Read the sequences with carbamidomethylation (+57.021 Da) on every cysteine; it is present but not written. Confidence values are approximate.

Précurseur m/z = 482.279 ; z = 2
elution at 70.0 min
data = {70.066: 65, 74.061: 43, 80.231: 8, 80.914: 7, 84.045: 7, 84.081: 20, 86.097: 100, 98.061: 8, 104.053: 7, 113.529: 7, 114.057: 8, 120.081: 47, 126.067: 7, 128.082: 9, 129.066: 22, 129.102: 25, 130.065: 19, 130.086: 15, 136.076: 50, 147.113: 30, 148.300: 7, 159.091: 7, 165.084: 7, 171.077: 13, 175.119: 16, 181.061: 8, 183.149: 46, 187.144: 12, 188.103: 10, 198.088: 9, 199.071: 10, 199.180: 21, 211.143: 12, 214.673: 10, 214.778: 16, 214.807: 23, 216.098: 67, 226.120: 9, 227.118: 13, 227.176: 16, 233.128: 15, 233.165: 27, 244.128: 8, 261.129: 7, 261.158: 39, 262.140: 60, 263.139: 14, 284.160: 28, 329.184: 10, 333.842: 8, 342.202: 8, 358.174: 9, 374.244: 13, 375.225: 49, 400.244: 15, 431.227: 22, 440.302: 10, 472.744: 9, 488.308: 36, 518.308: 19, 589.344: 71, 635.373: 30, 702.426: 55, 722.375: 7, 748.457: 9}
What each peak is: 147.113 = y1 +K; 262.140 = y2 +D; 375.225 = y3 +L; 488.308 = y4 +I; 635.373 = y5 +F; 748.457 = y6 +L; 216.098 = b2 +TN; 329.184 = b3 +L; 589.344 = b5 +FI; 702.426 = b6 +L; 129.102 = y1-H2O; 130.086 = y1-NH3; 244.128 = y2-H2O; 198.088 = b2-H2O; 199.071 = b2-NH3; 74.061 = a1; 188.103 = a2; 199.180 = int IL-CO; 227.176 = int IL; 233.165 = int LF-CO; 261.158 = int LF; 342.202 = int ILD; 374.244 = int LFI; 84.081 = imm. K-NH3; 86.097 = imm. L/I; 120.081 = imm. F
Peptide: TNLFILDK [99%]
Calculated monoisotopic mass: 962.5437 Da | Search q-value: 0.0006 | Peptide ends: one end was not made by the enzyme | Order not shown by the fragments: T1-N2

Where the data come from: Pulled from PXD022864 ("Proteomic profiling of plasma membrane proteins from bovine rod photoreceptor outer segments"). Species listed for the study: Bos taurus and Mus musculus. Proteomic profiling of photoreceptor outer segment plasma membrane proteins using label-free quantitation. These runs are mouse retina serial sections (protein distribution across retinal layers) and mouse rod outer segment absolute quantification runs. Conditions of this sample: material: retina serial section; section number: 2. Peptides were generated by digestion with trypsin. Setup: Q Exactive HF, HCD.